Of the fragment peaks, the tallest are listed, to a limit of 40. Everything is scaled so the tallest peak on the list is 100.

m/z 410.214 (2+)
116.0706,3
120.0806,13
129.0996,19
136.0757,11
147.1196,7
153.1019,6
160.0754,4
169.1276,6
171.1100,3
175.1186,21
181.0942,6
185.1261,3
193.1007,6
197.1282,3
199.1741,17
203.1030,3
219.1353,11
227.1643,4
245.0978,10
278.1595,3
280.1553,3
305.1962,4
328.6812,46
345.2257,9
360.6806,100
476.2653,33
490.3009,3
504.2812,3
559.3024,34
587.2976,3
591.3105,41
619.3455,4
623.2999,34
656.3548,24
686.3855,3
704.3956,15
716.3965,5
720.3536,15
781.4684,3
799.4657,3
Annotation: 175.12: y1, 345.23: y3, 476.27: y4, 623.30: y5, 720.35: y6, 360.68: y6^2+, 197.13: b2, 559.30: y5-CH4SO, 656.35: y6-CH4SO, 328.68: y6-CH4SO^2+
Best hit: VPM[Oxidation]MGIR
P(correct): 98%
Elemental formula: C34H62N10O9S2
Calculated mass: 818.4143 Da
Explained intensity: 59%
Order not fixed by the main ion series: G5-I6

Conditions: Digestion of the proteins employed trypsin.